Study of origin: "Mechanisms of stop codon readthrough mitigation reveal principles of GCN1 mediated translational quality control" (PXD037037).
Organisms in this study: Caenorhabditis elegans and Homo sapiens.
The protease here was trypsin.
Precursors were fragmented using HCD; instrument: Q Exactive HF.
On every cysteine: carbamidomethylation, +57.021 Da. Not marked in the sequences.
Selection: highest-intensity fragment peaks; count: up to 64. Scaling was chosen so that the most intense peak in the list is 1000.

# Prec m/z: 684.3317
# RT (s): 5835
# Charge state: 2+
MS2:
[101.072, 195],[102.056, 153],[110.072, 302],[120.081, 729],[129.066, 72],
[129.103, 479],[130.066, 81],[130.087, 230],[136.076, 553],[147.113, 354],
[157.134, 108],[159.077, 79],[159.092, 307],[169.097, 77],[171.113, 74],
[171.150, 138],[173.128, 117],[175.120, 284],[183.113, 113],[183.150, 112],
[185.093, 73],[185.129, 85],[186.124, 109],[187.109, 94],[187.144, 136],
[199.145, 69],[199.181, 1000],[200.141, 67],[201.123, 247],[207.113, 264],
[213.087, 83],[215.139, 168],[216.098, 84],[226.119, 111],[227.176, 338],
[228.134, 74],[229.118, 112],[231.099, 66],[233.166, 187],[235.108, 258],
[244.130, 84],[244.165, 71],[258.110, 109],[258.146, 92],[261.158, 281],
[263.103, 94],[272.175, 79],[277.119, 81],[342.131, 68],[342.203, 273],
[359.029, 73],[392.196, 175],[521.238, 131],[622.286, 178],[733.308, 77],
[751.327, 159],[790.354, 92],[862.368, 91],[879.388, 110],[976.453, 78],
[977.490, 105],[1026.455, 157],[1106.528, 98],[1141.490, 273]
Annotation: 147.113: y1; 261.158: y2; 392.196: y3; 521.238: y4; 622.286: y5; 751.327: y6; 879.388: y7; 1026.455: y8; 1141.490: y9; 227.176: b2; 342.203: b3; 976.453: b8; 129.103: y1-H2O; 130.087: y1-NH3; 244.130: y2-NH3; 733.308: y6-H2O; 862.368: y7-NH3; 199.181: a2; 201.123: int(LD-CO); 213.087: int(ET-H2O); 229.118: int(LD); 231.099: int(ET); 235.108: int(DF-CO); 258.110: int(QE); 263.103: int(DF); 101.072: imm Q; 102.056: imm E; 120.081: imm F
Interpretation: LLDFQETEMNK
How sure: 99%
PTMs: none
Intensity explained: 58%
Cleavages seen: 9 of 10
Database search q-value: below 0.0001
Protein's organism: Caenorhabditis elegans